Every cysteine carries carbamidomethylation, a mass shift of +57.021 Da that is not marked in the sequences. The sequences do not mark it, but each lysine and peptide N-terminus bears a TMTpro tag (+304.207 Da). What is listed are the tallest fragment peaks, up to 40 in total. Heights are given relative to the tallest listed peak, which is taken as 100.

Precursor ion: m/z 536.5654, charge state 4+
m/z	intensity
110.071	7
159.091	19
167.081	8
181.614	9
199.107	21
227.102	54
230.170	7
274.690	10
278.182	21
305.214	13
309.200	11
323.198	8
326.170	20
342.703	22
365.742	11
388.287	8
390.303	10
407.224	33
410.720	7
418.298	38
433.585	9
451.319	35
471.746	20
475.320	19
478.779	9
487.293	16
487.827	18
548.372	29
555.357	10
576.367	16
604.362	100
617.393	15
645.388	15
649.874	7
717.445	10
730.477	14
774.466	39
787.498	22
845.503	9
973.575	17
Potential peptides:
1. IGELGAPEVWGLS[Dehydrated]PK, strong
Precursor error: -0.4 ppm | Intensity explained: 75% | Cleavages seen: 12 of 14 | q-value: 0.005 | Protein: NF-kappa-B-activating protein (NKAP, Q8N5F7) | Position in protein: 137-151
Peak assignments:
| m/z | ion |
|---|---|
| 159.091 | immonium W |
| 167.081 | internal S[Dehydrated]P |
| 199.107 | internal PE-CO |
| 227.102 | internal PE |
| 274.690 | y2^2 |
| 305.214 | cleaved tag |
| 309.200 | y3^2 |
| 326.170 | internal PEV |
| 365.742 | y4^2 |
| 390.303 | a1 |
| 418.298 | b1 |
| 451.319 | y1 |
| 475.320 | b2 |
| 478.779 | y6-NH3^2 |
| 487.293 | y6^2 |
| 548.372 | y2 |
| 576.367 | a3 |
| 604.362 | b3 |
| 617.393 | y3 |
| 649.874 | y9^2 |
| 717.445 | b4 |
| 730.477 | y4 |
| 774.466 | b5 |
| 787.498 | y5 |
| 845.503 | b6 |
| 973.575 | y6 |

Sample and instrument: Sample from Homo sapiens. Sample conditions: strain: RPE1; material: cells; tmt mix: wild type and Cdh1 mutant, barasertib and untreated. Cleavage enzyme: trypsin. Acquisition: HCD on Orbitrap Eclipse.